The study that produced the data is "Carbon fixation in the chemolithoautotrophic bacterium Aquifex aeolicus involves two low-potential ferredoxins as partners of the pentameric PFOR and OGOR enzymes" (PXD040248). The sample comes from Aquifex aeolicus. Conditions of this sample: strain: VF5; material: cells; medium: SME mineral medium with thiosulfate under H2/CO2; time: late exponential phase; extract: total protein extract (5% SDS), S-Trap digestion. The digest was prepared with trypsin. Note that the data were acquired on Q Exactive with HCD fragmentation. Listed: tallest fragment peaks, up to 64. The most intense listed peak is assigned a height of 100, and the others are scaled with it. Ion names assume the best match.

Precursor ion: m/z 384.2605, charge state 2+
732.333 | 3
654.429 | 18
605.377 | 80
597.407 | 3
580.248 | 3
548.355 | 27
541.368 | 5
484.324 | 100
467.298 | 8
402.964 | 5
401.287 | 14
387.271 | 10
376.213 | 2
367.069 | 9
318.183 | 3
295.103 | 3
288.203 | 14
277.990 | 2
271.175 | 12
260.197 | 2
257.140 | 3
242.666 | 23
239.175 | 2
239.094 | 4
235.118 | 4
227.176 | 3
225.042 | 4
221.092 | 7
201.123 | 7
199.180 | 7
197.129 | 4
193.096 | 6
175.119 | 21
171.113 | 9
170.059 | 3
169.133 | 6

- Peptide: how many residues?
  Residue count: 7.

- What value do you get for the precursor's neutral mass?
  In daltons, 766.506, from (m/z − 1.00728) × 2.

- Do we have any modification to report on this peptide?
  The answer is no.

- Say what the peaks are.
  * 175.12 = y1
* 288.20 = y2
* 387.27 = y3
* 484.32 = y4
* 242.67 = y4(2+)
* 597.41 = y5
* 654.43 = y6
* 171.11 = b2
* 271.18 = y2-17
* 467.30 = y4-17
* 169.13 = internal PV-28
* 197.13 = internal PV

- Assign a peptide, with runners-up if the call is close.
  LGIPVIR
Confidence: 0.99

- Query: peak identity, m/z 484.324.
  m/z 484.324 is labelled y4, which refers to the last 4 residues (PVIR), charge 1+.

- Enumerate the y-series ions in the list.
  y1, y2, y3, y4, y5 and y6.

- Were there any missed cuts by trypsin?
  None present.

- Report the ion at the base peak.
  The ion at m/z 484.324 is y4, corresponding to the last 4 residues (PVIR), charge 1+.